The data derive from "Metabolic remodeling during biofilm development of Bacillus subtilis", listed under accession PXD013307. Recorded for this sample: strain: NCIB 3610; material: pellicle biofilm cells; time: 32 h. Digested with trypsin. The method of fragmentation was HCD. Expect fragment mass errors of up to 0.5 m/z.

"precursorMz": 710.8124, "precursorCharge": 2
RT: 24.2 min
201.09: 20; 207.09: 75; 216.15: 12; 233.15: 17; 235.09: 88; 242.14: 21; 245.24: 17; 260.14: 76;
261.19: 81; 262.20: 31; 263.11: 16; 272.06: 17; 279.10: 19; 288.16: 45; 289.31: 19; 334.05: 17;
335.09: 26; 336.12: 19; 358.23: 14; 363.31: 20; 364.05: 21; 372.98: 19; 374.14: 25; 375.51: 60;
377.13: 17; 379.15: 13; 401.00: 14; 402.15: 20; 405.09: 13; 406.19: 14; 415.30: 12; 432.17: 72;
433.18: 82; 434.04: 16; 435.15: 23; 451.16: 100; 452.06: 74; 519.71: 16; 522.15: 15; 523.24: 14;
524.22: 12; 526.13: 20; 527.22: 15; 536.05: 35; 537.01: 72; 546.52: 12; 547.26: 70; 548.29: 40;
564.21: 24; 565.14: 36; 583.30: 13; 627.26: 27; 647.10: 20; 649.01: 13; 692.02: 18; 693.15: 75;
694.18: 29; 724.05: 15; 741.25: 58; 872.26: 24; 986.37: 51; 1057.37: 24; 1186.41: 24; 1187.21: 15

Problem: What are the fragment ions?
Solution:
526.13  y4
627.26  y5
741.25  y6
872.26  y7
986.37  y8
1057.37  y9
1186.41  y10
235.09  b2
364.05  b3
435.15  b4
207.09  a2

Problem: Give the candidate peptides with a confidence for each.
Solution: YAEANMNTYTSR
Chance of being right: 99%

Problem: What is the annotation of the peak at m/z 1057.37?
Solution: m/z 1057.37 is assigned as y9, that is, the last 9 residues (ANMNTYTSR), charge 1+.

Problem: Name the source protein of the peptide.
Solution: Bacteriophage T5 Orf172 DNA-binding domain-containing protein (zpdA, S5DQ38), residues 174 to 185.

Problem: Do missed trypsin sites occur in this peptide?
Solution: The peptide contains none.

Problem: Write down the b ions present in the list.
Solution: b2, b3 and b4.